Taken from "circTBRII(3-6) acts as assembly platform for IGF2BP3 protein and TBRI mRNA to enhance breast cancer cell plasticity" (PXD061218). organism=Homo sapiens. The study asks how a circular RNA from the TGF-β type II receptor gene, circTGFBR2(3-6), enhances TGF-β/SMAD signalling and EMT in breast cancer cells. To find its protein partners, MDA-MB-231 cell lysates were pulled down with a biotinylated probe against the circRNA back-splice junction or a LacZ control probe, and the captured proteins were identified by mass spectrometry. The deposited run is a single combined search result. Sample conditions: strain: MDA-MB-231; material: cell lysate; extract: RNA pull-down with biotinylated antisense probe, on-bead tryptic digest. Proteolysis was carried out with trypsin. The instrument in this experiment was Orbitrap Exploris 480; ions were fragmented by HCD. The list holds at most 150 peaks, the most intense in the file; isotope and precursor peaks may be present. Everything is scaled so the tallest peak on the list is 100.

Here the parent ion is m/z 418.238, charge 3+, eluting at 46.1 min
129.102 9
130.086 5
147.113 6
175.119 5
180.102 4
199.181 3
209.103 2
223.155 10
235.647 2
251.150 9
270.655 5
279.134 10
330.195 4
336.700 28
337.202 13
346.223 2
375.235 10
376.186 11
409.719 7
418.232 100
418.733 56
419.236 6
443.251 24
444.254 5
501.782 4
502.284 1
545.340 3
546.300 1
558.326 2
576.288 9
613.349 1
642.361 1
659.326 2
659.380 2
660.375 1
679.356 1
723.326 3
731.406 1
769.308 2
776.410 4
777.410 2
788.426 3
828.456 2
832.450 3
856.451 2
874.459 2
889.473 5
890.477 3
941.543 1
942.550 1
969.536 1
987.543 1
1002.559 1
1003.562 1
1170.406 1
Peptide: HLLTEIRNEK
ID confidence: 99%
Competing matches: n/a
Modifications: none | Protein: Bifunctional 3'-5' exonuclease/ATP-dependent helicase WRN (WRN, Q14191) | Organism: Homo sapiens | Precursor neutral mass: 1251.692 Da
Explained peaks:
y1+ +K: 147.113
y4+ +RNE: 546.300
y5+ +I: 659.380
y5++: 330.195
y6+ +E: 788.426
y7+ +T: 889.473
y8+ +L: 1002.559
y8++: 501.782
y9++ +L: 558.326
b2+ +HL: 251.150
y1-H2O+: 129.102
y1-NH3+: 130.086
y5-NH3+: 642.361
b3-H2O+: 346.223
a2+: 223.155
y8++ isotope: 502.284
y7+ isotope: 890.477
y8+ isotope: 1003.562